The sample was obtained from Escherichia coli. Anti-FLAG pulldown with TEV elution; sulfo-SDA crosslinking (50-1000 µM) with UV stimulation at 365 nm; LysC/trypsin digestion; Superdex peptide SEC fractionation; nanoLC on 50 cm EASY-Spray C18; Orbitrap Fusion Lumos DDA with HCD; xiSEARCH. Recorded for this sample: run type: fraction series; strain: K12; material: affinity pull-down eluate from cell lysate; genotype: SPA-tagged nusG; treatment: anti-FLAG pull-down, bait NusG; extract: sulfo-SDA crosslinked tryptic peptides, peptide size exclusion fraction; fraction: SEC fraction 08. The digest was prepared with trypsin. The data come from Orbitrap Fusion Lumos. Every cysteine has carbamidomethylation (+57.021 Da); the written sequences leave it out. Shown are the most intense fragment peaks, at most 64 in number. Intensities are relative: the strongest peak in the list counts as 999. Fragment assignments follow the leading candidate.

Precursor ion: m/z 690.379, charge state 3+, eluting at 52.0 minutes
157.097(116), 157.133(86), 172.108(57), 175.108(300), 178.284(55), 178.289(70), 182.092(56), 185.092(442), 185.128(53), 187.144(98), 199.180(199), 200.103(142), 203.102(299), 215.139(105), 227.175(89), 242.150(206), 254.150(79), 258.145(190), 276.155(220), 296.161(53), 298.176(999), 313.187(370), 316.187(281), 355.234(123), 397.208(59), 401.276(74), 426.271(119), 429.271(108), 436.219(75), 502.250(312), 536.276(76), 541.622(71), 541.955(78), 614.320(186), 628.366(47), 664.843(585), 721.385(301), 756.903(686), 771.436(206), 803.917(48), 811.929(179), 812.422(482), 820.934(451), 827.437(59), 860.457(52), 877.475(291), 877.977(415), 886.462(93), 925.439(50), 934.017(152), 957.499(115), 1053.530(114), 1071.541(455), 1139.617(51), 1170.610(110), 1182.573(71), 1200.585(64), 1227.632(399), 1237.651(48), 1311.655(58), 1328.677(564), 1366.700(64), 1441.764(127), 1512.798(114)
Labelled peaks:
276.155,y2
502.250,y4
771.436,y6
886.462,y7
957.499,y8
1071.541,y9
536.276,y9^2+
1170.610,y10
1227.632,y11
614.320,y11^2+
1328.677,y12
664.843,y12^2+
1441.764,y13
721.385,y13^2+
1512.798,y14
756.903,y14^2+
820.934,y15^2+
877.475,y16^2+
934.017,y17^2+
203.102,b2
316.187,b3
429.271,b4
628.366,b6
258.145,y2-H2O
1053.530,y9-H2O
1311.655,y12-NH3
811.929,y15-H2O^2+
812.422,y15-NH3^2+
185.092,b2-H2O
298.176,b3-H2O
175.108,a2
401.276,a4
157.097,int(GV)
157.133,int(AI-CO)
172.108,int(QA-CO)
185.128,int(AI)
187.144,int(TL-CO)
199.180,int(LL-CO)
200.103,int(QA)
215.139,int(TL)
227.175,int(LL)
242.150,int(LQ)
313.187,int(LQA)
355.234,int(LLQ)
426.271,int(LLQA)
877.977,y16^2+ M+1
Peptide: TTLLQAITGVNADRLPEEK - secure
Modifications: none | Molecular formula: C89H153N25O31 | Intensity explained: 91% | Bond coverage: 14 of 18 | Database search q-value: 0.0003 | Residues whose order the peaks leave open: R14-L15, P16-E17, E18-K19